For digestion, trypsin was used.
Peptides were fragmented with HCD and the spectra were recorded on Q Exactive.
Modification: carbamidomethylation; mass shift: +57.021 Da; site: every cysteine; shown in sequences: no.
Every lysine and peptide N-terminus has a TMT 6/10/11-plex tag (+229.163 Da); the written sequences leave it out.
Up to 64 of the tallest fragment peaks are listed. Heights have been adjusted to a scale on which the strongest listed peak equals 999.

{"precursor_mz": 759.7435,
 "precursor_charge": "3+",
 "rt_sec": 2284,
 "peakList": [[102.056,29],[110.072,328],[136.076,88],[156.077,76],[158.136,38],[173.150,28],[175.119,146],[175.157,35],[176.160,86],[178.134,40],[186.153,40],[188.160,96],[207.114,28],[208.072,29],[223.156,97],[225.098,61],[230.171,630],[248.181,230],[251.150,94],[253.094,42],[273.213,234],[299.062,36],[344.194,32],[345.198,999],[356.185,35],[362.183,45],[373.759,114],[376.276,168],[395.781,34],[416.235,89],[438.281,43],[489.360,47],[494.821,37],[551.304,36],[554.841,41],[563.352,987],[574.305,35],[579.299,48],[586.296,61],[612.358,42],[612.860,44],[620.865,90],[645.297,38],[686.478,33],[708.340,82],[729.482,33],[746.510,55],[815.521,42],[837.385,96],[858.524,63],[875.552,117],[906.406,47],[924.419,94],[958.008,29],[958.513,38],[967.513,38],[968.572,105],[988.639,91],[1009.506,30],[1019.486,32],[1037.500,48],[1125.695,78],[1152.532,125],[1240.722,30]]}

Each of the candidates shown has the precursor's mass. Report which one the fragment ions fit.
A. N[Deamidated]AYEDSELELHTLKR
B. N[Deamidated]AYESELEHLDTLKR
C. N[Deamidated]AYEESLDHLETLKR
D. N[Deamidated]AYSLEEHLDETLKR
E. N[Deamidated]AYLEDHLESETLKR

C: N[Deamidated]AYEESLDHLETLKR.

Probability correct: 99%
Peak labels:
- immonium E, 102.056
- immonium H, 110.072
- immonium Y, 136.076
- y1, 175.119
- HL-CO internal, 223.156
- DH-CO internal, 225.098
- whole tag, 230.171
- HL internal, 251.150
- DH internal, 253.094
- b1, 345.198
- y4++, 373.759
- b2, 416.235
- y5++, 438.281
- y6++, 494.821
- a3, 551.304
- y7-NH3++, 554.841
- y7++, 563.352
- b3, 579.299
- y8-NH3++, 612.358
- y8-NH3++ 13C, 612.860
- y8++, 620.865
- b9++, 645.297
- b4, 708.340
- y4-NH3, 729.482
- y4, 746.510
- b5, 837.385
- y5-NH3, 858.524
- y5, 875.552
- b6-H2O, 906.406
- b6, 924.419
- y14-H2O++, 958.008
- y14-H2O++ 13C, 958.513
- y6, 988.639
- a7, 1009.506
- b7-H2O, 1019.486
- b7, 1037.500
- y7, 1125.695
- b8, 1152.532
- y8, 1240.722